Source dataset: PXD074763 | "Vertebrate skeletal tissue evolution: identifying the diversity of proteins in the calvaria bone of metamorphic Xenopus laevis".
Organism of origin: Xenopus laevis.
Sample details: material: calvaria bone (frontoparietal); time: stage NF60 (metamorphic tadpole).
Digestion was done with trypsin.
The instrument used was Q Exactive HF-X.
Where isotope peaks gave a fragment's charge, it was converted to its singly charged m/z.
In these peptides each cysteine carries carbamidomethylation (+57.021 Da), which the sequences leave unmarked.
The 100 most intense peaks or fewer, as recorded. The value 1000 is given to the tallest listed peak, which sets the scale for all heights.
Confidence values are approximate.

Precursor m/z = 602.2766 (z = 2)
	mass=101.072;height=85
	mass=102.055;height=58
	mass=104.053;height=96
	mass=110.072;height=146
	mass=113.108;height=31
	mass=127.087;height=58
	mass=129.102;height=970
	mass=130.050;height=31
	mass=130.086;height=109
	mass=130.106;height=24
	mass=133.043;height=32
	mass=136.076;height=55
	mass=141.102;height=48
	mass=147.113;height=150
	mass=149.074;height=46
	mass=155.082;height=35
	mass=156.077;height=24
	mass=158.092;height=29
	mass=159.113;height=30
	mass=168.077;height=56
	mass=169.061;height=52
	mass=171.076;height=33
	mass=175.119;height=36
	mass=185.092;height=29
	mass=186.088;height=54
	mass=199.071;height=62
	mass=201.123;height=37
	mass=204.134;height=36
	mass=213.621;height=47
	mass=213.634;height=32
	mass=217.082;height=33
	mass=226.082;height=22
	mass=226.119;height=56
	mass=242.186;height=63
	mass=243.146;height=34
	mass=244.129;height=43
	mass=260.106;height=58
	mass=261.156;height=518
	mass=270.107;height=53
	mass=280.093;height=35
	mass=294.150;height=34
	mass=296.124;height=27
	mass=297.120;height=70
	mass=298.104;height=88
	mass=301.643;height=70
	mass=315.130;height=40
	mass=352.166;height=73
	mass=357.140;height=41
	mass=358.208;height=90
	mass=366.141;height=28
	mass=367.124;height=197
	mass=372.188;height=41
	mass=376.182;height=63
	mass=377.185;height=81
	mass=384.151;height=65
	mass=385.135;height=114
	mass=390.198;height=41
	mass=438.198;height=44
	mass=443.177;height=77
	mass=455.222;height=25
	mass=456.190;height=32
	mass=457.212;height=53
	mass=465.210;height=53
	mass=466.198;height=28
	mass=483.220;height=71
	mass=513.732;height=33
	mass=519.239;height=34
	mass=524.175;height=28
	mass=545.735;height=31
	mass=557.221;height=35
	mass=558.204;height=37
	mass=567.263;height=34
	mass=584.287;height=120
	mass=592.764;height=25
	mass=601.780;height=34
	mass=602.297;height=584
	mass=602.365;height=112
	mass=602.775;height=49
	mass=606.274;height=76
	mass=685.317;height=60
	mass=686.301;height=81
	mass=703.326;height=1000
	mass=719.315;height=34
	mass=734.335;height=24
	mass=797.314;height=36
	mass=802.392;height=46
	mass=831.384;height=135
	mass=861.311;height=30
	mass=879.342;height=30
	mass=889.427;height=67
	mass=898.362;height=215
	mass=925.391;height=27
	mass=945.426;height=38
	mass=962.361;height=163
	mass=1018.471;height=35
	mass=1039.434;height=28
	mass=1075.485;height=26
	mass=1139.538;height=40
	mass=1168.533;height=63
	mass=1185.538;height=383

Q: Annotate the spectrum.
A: 147.11 [y1]; 261.16 [y2]; 390.20 [y3]; 519.24 [y4]; 606.27 [y5]; 703.33 [y6]; 352.17 [y6++]; 802.39 [y7]; 889.43 [y8]; 1018.47 [y9]; 1075.49 [y10]; 186.09 [b2]; 315.13 [b3]; 685.32 [b7]; 129.10 [y1-H2O]; 130.09 [y1-NH3]; 243.15 [y2-H2O]; 244.13 [y2-NH3]; 372.19 [y3-H2O]; 686.30 [y6-NH3]; 168.08 [b2-H2O]; 169.06 [b2-NH3]; 297.12 [b3-H2O]; 298.10 [b3-NH3]; 384.15 [b4-H2O]; 385.14 [b4-NH3]; 483.22 [b5-H2O]; 925.39 [b9-H2O]; 1039.43 [b10-H2O]; 101.07 [a1]; 158.09 [a2]; 443.18 [internal-PSEE]; 557.22 [internal-PSEEN]; 102.06 [Imm-E]; 130.11 [y1-H2O isotope]

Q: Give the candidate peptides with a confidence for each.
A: QGESVPSEENK
Confidence: 99%
Lower-ranked matches: none in contention

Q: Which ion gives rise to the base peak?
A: m/z 703.326 corresponds to y6, i.e. the last 6 residues (PSEENK), charge 1+.